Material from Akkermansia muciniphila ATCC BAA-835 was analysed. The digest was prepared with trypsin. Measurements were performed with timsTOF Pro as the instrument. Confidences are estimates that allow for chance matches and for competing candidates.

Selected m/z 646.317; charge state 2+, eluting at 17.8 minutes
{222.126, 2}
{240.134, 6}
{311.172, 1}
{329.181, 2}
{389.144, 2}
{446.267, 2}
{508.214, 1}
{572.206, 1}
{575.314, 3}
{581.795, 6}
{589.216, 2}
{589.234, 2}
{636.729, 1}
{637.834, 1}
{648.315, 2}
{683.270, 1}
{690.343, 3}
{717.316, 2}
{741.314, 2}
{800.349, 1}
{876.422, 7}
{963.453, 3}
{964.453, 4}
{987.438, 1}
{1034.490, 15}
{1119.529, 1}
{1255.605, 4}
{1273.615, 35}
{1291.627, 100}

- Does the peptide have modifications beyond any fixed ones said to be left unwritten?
  No, nothing to report.

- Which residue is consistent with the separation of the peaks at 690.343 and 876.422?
  A residue mass of 186.079, that of tryptophan (W), matches the observed gap of 186.079.

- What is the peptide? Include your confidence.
  EKASWDEWLK
Certainty: 99%
Lower-ranked matches: none

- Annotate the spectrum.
  240.134 [b2-H2O], 311.172 [b3-H2O], 329.181 [b3], 389.144 [internal SWD], 508.214 [b8-NH3++], 575.314 [y4], 581.795 [y9++], 690.343 [y5], 717.316 [b6], 876.422 [y6], 963.453 [y7], 964.453 [y7 iso1], 1034.490 [y8], 1291.627 [p]

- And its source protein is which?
  DUF488 domain-containing protein (Amuc_0089, B2ULP0), residues 33 to 42.

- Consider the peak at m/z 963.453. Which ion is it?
  The m/z 963.453 peak is y7, meaning the last 7 residues (SWDEWLK), charge 1+.

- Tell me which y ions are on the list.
  y4, y5, y6, y7, y8 and y9.